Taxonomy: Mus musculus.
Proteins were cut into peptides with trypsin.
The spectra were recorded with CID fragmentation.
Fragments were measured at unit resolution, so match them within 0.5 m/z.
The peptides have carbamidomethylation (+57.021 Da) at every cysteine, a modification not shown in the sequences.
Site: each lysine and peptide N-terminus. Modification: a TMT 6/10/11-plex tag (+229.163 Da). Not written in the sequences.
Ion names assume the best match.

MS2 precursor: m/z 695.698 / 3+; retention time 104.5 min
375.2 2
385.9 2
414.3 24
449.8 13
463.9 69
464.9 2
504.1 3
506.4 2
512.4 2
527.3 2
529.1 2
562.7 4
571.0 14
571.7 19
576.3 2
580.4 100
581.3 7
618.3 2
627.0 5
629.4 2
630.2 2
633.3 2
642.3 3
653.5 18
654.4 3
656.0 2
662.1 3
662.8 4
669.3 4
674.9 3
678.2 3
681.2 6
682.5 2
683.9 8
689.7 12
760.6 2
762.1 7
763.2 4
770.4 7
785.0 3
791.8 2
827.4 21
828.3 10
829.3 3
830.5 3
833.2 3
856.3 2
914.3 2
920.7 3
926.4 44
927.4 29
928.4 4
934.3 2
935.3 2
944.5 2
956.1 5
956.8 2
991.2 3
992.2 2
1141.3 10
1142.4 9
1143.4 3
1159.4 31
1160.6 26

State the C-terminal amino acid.
Residue: arginine (R).

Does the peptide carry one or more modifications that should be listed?
Nope.

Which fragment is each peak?
504.1: y4, 762.1: y6, 833.2: y7, 934.3: y8, 991.2: y9, 1159.4: y11, 580.4: y11²⁺, 642.3: b3, 770.4: b4, 827.4: b5, 414.3: b5²⁺, 926.4: b6, 463.9: b6²⁺, 576.3: b9²⁺, 1141.3: y11-H2O, 653.5: b11-H2O²⁺, 571.7: y11-NH3²⁺ or y11-H2O²⁺, 689.7: precursor-H2O³⁺, 763.2: y6+i, 828.3: b5+i, 927.4: b6+i, 935.3: y8+i, 992.2: y9+i, 1142.4: y11-H2O+i

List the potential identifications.
WLLQGVPAGTAEEEEAR (99%)

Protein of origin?
PALM2-AKAP2 fusion protein (Pakap, O54931), residues 50 to 66.

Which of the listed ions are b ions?
b3, b4, b5, b6 and b9.

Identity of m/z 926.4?
Ion: b6. m/z: 926.4. Corresponds to the first 6 residues (WLLQGV), charge 1+.